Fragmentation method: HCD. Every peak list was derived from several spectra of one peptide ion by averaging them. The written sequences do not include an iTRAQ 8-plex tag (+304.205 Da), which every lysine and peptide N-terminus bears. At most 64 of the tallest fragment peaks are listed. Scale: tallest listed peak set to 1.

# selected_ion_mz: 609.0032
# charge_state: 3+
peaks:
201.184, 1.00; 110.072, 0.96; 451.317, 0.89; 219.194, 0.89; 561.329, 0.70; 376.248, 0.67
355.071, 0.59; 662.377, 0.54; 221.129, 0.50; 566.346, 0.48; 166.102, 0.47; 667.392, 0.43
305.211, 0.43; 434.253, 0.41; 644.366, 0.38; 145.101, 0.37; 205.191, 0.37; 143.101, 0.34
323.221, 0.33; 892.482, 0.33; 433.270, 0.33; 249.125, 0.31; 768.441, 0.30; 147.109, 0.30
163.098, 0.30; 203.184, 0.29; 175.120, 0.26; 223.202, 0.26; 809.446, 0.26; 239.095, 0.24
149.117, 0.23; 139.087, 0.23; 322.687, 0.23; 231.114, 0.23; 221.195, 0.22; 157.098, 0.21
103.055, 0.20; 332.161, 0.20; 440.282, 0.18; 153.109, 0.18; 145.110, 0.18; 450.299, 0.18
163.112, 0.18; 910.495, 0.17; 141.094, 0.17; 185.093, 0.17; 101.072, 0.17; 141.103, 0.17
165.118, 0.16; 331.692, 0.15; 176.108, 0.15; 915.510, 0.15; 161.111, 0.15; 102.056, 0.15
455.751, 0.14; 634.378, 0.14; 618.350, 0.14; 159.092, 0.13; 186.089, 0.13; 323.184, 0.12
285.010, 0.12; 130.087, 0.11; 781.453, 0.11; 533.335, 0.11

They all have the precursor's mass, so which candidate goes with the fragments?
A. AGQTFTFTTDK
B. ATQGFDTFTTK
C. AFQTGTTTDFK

A fits best.

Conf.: high
What each peak is: 451.317 y1, 561.329 b3, 376.248 b1, 662.377 b4, 566.346 y2, 667.392 y3, 305.211 whole tag, 644.366 b4-H2O, 892.482 b6-H2O, 433.270 b2, 768.441 y4, 809.446 b5, 910.495 b6, 101.072 imm. Q, 915.510 y5, 634.378 a4, 781.453 a5, 533.335 a3